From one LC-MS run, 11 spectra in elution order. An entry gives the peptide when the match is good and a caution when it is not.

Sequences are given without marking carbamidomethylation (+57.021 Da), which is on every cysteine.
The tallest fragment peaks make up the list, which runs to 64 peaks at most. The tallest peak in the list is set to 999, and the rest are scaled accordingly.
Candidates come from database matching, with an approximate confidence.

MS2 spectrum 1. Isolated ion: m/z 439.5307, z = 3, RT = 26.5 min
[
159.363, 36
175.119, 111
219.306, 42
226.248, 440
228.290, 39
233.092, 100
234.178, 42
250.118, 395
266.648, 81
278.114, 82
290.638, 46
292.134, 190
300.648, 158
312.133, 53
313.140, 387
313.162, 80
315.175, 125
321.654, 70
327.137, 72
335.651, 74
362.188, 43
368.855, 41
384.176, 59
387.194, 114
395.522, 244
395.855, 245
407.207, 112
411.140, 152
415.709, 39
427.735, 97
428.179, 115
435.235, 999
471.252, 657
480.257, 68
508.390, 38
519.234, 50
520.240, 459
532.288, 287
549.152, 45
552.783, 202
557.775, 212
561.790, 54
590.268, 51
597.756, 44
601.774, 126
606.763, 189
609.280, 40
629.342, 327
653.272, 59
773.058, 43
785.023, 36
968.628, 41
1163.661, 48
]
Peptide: NYSRS[+79.9663]PPPYR
Conf.: 98%
Modifications: phosphorylation on S5; Measured neutral mass: 1315.570 Da; Residues whose order the peaks leave open: S3-S5, P8-Y9
Ions assigned: y1 (175.119), a2 (250.118), y4^2 (266.648), b2 (278.114), y5^2 (315.175), internal-YSR (407.207), internal-SRS[+79.9663] (411.140), y7-H3PO4^2 (427.735), y3 (435.235), y8-H3PO4^2 (471.252), y8^2 (520.240), y4 (532.288), y9-H3PO4^2 (552.783), b5-H3PO4 (590.268), y9^2 (601.774), y5 (629.342)

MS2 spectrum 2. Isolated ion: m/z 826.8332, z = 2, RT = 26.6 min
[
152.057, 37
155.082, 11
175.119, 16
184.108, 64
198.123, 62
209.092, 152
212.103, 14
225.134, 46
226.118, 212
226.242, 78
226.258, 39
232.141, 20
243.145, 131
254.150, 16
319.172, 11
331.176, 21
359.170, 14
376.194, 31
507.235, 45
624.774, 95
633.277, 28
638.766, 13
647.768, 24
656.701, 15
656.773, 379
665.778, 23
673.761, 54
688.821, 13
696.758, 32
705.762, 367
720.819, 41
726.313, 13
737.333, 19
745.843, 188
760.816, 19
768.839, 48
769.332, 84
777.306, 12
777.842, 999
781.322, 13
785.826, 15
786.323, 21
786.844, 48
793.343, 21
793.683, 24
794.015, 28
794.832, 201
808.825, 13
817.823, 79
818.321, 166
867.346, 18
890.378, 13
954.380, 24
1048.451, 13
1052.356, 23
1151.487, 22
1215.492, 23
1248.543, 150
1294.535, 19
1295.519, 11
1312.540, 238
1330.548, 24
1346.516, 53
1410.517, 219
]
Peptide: NKPGGFSSM[+15.9949]GS[+79.9663]MGSGR
Conf.: 75%
Runners-up: NKPGGFSS[+79.9663]M[+15.9949]GSMGSGR, 15%; NKPGGFS[+79.9663]SM[+15.9949]GSMGSGR, 5%
Same sequence; the site is what is uncertain.
Measured neutral mass: 1651.652 Da
Ions assigned for the first candidate: internal-PG (155.082), y1 (175.119), internal-PGG (212.103), b2-H2O (225.134), b2-NH3 (226.118), y2 (232.141), b2 (243.145), y3 (319.172), y4-NH3 (359.170), y4 (376.194), y5 (507.235), y7-H3PO4 (633.277), y14-H3PO4^2 (656.773), y14-CH4SO^2 (673.761), y14-H2O^2 (696.758), y14^2 (705.762), y15-H3PO4^2 (720.819), parent-H3PO4^2 (777.842), parent-CH4SO^2 (794.832), parent-H2O^2 (817.823), parent-NH3^2 (818.321), y9-H3PO4 (867.346), y10-H3PO4 (954.380), b11-H3PO4 (1048.451), y10 (1052.356), y13-H3PO4 (1215.492), y14-H3PO4 (1312.540), y14-CH4SO (1346.516), y14 (1410.517)

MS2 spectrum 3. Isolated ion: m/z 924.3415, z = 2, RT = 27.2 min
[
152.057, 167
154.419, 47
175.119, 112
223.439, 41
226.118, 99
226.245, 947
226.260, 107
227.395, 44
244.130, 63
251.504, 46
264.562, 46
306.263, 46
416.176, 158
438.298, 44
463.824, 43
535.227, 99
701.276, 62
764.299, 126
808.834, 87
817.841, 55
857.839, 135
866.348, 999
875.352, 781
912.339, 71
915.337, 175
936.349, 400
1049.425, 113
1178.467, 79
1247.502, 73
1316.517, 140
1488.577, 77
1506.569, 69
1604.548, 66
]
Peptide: DKGDSS[+79.9663]EIGDNDMNDR
Conf.: 70%
Runners-up: DKGDS[+79.9663]SEIGDNDMNDR, 30%
Same sequence; the site is what is uncertain.
Measured neutral mass: 1846.668 Da
Ions assigned for the first candidate: y1 (175.119), b2-H2O (226.118), b2 (244.130), b4 (416.176), y4 (535.227), b7-H3PO4 (701.276), y6 (764.299), y15-H3PO4^2 (817.841), parent-H3PO4^2 (875.352), b8 (912.339), parent-H2O^2 (915.337), y8 (936.349), y9 (1049.425), y10 (1178.467), y11-H3PO4 (1247.502), y14-H3PO4 (1506.569), y14 (1604.548)

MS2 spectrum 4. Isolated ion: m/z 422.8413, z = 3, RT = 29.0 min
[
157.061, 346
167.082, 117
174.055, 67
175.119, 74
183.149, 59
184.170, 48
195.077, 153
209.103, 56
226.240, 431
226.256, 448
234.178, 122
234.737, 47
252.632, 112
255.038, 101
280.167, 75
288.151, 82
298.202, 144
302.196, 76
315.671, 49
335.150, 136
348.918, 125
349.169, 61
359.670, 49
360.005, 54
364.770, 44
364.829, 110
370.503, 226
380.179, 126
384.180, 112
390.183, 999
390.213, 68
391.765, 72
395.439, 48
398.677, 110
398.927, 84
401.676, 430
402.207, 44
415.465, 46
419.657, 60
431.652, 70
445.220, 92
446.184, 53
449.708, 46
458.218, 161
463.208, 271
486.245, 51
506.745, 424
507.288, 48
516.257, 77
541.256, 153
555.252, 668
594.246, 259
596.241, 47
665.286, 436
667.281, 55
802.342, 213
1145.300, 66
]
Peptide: SS[+79.9663]PIHAMQCR
Conf.: 95%
Modifications: phosphorylation on S2; Measured neutral mass: 1265.502 Da; Residues whose order the peaks leave open: S1-S2
Ions assigned: b2-H3PO4 (157.061), y1 (175.119), internal-HA (209.103), b5-H3PO4^2 (252.632), b2 (255.038), b6-H3PO4^2 (288.151), y2 (335.150), parent-H3PO4^3 (390.183), y6^2 (401.676), y3-NH3 (446.184), y7-NH3^2 (449.708), y7^2 (458.218), y3 (463.208), y8^2 (506.745), y9-H3PO4^2 (541.256), y4 (594.246), y5 (665.286), y6 (802.342)

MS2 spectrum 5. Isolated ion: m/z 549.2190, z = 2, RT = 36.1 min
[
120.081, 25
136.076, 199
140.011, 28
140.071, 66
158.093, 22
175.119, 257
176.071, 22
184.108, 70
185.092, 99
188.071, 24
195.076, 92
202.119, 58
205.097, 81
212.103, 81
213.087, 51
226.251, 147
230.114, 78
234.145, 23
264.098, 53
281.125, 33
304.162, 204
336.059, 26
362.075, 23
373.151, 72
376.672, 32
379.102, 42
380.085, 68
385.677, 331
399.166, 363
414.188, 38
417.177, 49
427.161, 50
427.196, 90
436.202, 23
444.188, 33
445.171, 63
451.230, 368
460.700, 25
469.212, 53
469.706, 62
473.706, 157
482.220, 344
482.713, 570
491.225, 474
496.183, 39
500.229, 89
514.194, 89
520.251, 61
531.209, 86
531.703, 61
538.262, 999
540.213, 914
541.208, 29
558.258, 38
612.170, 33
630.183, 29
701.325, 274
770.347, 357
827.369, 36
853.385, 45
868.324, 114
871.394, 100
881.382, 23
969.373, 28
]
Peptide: QTS[+79.9663]YSFER
Conf.: 99%
Modifications: phosphorylation on S3; Measured neutral mass: 1096.423 Da; Residues whose order the peaks leave open: none
Ions assigned: immonium F (120.081), immonium Y (136.076), y1-NH3 (158.093), y1 (175.119), a2 (202.119), b2-H2O (212.103), b2-NH3 (213.087), b2 (230.114), y2 (304.162), b3-H2O (379.102), b3-NH3 (380.085), y6-H3PO4^2 (385.677), y7-H3PO4^2 (436.202), y3 (451.230), parent-H3PO4^2 (500.229), y4-H2O (520.251), y4 (538.262), parent-H2O^2 (540.213), b5-NH3 (630.183), y5 (701.325), y6-H3PO4 (770.347), y6 (868.324), y7-H3PO4 (871.394), y7 (969.373)

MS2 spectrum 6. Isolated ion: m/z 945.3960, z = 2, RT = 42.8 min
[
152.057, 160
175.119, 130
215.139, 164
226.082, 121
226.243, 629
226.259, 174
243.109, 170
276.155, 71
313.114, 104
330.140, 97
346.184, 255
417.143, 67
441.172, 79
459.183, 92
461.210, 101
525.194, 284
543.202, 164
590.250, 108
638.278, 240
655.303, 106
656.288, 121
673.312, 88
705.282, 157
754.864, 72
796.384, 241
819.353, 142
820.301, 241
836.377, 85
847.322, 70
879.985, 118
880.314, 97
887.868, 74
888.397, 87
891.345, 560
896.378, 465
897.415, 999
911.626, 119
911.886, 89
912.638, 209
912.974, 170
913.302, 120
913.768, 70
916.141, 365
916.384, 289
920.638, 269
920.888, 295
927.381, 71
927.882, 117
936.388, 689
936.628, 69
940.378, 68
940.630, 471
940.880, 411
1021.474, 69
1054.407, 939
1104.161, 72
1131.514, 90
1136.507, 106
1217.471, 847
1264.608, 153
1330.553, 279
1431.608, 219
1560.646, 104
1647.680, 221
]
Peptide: QNSETLYYADDEDGNR
Conf.: 99%
Modifications: none; Measured neutral mass: 1888.777 Da; Residues whose order the peaks leave open: Q1-N2, G14-N15
Ions assigned: y1 (175.119), internal-TL (215.139), b2-NH3 (226.082), b2 (243.109), b3-NH3 (313.114), b3 (330.140), y3 (346.184), b4-H2O (441.172), b4 (459.183), y4 (461.210), b5-NH3 (543.202), y5 (590.250), b6-H2O (655.303), b6-NH3 (656.288), b6 (673.312), y6 (705.282), b7-NH3 (819.353), y7 (820.301), b7 (836.377), y8 (891.345), parent-H2O^2 (936.388), y9 (1054.407), y10 (1217.471), y11 (1330.553), y12 (1431.608), y13 (1560.646), y14 (1647.680)

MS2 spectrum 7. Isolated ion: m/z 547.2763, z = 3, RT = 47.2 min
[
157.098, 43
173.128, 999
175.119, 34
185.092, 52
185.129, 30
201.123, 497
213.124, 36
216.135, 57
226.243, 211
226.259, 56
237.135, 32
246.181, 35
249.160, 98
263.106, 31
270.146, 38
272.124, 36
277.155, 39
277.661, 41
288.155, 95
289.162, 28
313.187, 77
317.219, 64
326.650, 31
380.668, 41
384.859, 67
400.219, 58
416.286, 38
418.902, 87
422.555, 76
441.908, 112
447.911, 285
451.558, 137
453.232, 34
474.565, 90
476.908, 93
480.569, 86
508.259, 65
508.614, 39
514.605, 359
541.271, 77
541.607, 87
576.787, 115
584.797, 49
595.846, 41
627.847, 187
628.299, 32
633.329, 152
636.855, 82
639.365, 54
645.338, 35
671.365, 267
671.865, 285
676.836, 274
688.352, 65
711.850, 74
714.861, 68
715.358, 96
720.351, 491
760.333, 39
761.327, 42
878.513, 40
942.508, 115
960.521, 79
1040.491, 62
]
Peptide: SLSPSKPGS[+79.9663]GM[+15.9949]VVAVK
Conf.: 90%
Runners-up: SLSPS[+79.9663]KPGSGM[+15.9949]VVAVK, 5%
Same sequence; the site is what is uncertain.
Modifications: phosphorylation on S9 and oxidation on M11; Measured neutral mass: 1638.807 Da; Residues whose order the peaks leave open: S1-L2, P4-S5, P7-V12, V15-K16
Ions assigned for the first candidate: internal-SP-CO (157.098), a2 (173.128), internal-SP (185.092), b2 (201.123), internal-SK (216.135), y2 (246.181), b3-H2O (270.146), internal-SPS (272.124), b3 (288.155), internal-PSK (313.187), y3 (317.219), internal-SPSK (400.219), y4 (416.286), y13^3 (451.558), y14^3 (480.569), parent-H2O^3 (541.271), parent-H2O^3 M+1 (541.607), y11^2 (584.797), y13-H3PO4^2 (627.847), y14-H3PO4^2 (671.365), y14-H3PO4^2 M+1 (671.865), y13^2 (676.836), y14-CH4SO^2 (688.352), y14^2 (720.351), y10-H3PO4 (942.508), y10 (1040.491)

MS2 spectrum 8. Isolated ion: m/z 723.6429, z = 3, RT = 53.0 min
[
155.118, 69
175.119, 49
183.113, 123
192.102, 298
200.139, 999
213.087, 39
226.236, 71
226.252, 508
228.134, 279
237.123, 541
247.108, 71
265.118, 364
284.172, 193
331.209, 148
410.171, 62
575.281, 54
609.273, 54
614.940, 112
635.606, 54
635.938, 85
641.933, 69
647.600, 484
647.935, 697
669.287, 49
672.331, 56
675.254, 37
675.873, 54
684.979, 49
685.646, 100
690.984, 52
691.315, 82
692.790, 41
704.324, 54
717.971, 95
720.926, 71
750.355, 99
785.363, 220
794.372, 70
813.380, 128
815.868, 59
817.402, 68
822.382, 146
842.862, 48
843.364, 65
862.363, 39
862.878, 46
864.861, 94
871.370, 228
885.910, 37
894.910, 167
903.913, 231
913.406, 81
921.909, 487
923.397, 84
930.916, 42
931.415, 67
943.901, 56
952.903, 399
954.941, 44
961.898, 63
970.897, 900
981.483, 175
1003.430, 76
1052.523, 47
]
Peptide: YTYGSS[+79.9663]SGPHAPVPSAMDHK
Conf.: 50%
Runners-up: YTYGSSS[+79.9663]GPHAPVPSAMDHK, 40%; YTYGS[+79.9663]SSGPHAPVPSAMDHK, 5%
Same sequence; the site is what is uncertain.
Measured neutral mass: 2167.907 Da
Ions assigned for the first candidate: a2 (237.123), b2-H2O (247.108), b2 (265.118), y2 (284.172), b3-H2O (410.171), y18^3 (635.606), y18^3 M+1 (635.938), y19^3 (669.287), y13^2 (672.331), parent-H3PO4^3 (690.984), parent-H3PO4^3 M+1 (691.315), parent-NH3^3 (717.971), y15-H3PO4^2 (750.355), y7 (785.363), y17-H3PO4^2 (822.382), y16^2 (842.862), y16^2 M+1 (843.364), y17-H2O^2 (862.363), y17^2 (871.370), y18-H3PO4^2 (903.913), y18-H2O^2 (943.901), y18^2 (952.903), y9 (981.483), y19^2 (1003.430), y10 (1052.523)

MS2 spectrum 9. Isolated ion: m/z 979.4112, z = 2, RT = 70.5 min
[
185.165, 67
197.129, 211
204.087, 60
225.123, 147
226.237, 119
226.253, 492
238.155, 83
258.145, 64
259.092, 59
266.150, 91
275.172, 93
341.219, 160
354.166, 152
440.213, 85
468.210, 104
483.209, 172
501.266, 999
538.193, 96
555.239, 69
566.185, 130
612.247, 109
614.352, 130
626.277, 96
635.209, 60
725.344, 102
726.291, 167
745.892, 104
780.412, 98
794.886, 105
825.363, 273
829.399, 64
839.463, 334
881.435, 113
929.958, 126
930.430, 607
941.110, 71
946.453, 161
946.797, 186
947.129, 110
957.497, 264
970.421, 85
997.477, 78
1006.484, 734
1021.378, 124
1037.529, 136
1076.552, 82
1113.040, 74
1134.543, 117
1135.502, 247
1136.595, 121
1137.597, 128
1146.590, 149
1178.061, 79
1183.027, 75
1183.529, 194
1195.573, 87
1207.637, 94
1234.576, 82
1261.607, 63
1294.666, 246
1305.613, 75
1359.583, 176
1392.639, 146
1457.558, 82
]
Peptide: SDS[+79.9663]PVSAVS[+79.9663]EPQLPEQK
Conf.: 85%
Runners-up: S[+79.9663]DSPVSAVS[+79.9663]EPQLPEQK, 15%
Same sequence; the site is what is uncertain.
Modifications: phosphorylation on S3 and phosphorylation on S9; Measured neutral mass: 1956.808 Da; Residues whose order the peaks leave open: S1-S3, P4-V5, S9-E10, P11-Q12, P14-E15, Q16-K17
Ions assigned for the first candidate: internal-PV (197.129), y2-NH3 (258.145), y2 (275.172), b5-H3PO4 (468.210), y4 (501.266), a5 (538.193), b6-H3PO4 (555.239), b5 (566.185), y5 (614.352), b7-H3PO4 (626.277), b6-H2O (635.209), b8-H3PO4 (725.344), y14-H3PO4^2 (745.892), y14^2 (794.886), y15-H3PO4^2 (829.399), y7 (839.463), parent-H3PO4^2 (930.430), b10-H3PO4 (1021.378), y9-H3PO4 (1037.529), y9 (1135.502), y10-H3PO4 (1136.595), y10-H3PO4 M+1 (1137.597), y11-H3PO4 (1207.637), y10 (1234.576), y12-H3PO4 (1294.666), y11 (1305.613), b13-H3PO4 (1359.583), y12 (1392.639), b13 (1457.558)

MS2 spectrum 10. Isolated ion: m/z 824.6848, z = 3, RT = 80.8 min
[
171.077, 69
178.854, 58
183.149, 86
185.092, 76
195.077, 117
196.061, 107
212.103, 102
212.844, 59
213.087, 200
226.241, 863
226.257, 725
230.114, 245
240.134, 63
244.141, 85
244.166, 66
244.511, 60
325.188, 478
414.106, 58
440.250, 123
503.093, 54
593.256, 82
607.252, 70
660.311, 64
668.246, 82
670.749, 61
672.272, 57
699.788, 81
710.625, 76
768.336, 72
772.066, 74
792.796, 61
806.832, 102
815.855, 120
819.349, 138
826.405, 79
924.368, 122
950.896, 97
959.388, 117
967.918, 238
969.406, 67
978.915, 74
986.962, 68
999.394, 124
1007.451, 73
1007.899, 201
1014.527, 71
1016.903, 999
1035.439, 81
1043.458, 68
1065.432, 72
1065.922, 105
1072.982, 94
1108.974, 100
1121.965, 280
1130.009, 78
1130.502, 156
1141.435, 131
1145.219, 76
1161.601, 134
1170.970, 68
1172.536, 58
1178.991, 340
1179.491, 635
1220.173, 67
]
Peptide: SRS[+79.9663]QEWSAEKEMTSEADPLNP
Conf.: 65%
Runners-up: SRSQEWS[+79.9663]AEKEMTSEADPLNP, 20%; S[+79.9663]RSQEWSAEKEMTSEADPLNP, 5%
Same sequence; the site is what is uncertain.
Measured neutral mass: 2471.033 Da
Ions assigned for the first candidate: y2-H2O (212.103), y2-NH3 (213.087), y2 (230.114), b2 (244.141), y3-H2O (325.188), y4 (440.250), b5 (668.246), b11^2 (699.788), b13-H2O^2 (806.832), b16^2 (959.388), b17-H3PO4^2 (967.918), b17-H2O^2 (1007.899), b17^2 (1016.903), b9-H3PO4 (1043.458), b18^2 (1065.432), b19-H3PO4^2 (1072.982), b19^2 (1121.965), b20-H3PO4^2 (1130.009), b20-H3PO4^2 M+1 (1130.502), b9 (1141.435), b20^2 (1178.991), b20^2 M+1 (1179.491)

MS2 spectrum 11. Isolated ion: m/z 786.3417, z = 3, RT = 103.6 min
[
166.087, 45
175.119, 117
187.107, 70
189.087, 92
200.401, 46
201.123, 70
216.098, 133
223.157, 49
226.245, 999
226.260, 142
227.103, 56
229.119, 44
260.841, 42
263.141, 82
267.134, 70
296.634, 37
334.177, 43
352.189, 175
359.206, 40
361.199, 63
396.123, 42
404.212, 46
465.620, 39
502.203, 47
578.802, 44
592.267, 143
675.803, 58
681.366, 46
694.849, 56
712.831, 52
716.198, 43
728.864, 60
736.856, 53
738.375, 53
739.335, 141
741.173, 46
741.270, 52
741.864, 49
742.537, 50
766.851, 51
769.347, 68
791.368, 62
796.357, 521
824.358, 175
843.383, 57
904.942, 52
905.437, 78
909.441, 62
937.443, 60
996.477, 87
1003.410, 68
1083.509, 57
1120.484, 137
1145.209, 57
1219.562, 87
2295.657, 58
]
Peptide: SQGSFGNLTSS[+79.9663]QSSLGFCAWR
Conf.: 40%
Runners-up: SQGSFGNLTS[+79.9663]SQSSLGFCAWR, 35%; SQGSFGNLT[+79.9663]SSQSSLGFCAWR, 15%
Same sequence; the site is what is uncertain.
From protein: Protein OXIDATIVE STRESS 3 LIKE 1 (O3L1, Q9C593); Position in protein: 221-241; Protein's organism: Arabidopsis thaliana; Measured neutral mass: 2356.003 Da
Ions assigned for the first candidate: y1 (175.119), b2 (216.098), y4^2 (296.634), y2 (361.199), y4 (592.267), y5 (739.335), b8 (791.368), y6 (796.357), y7 (909.441), y8 (996.477), y9 (1083.509)

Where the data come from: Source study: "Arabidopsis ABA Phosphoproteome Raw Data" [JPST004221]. organism=Arabidopsis thaliana. Proteins were proteolysed with trypsin. Measured on Q Exactive (HCD).